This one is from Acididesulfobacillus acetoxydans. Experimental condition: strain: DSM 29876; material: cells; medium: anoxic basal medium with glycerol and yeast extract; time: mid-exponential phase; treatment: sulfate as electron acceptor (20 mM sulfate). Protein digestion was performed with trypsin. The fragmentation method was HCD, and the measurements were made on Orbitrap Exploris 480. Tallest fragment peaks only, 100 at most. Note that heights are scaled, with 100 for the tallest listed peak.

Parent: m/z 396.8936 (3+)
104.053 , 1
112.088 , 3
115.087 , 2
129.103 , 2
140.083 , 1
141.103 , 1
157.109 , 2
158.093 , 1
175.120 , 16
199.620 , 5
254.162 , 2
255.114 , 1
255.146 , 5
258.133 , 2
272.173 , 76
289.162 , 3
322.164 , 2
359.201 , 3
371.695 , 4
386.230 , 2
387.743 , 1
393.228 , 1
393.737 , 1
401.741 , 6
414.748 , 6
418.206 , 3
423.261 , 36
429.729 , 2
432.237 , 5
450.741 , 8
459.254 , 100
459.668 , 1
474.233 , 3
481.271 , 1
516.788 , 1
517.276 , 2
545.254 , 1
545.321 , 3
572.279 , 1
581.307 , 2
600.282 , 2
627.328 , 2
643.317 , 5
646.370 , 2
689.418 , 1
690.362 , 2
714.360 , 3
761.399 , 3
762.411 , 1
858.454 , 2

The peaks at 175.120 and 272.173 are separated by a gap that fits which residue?
The match is proline (P): gap 97.053, residue mass 97.053.

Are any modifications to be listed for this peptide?
The answer is no.

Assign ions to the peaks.
- 175.120: y1
- 272.173: y2
- 481.271: y8^2
- 516.788: y9^2
- 432.237: b4
- 545.321: b5
- 646.370: b6
- 401.741: b7^2
- 459.254: b8^2
- 157.109: y1-18
- 158.093: y1-17
- 254.162: y2-18
- 255.146: y2-17
- 627.328: y5-17
- 393.228: b7-17^2
- 450.741: b8-17^2
- 112.088: immonium R-17

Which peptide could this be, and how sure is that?
1. RAGFLTRDPR | 99%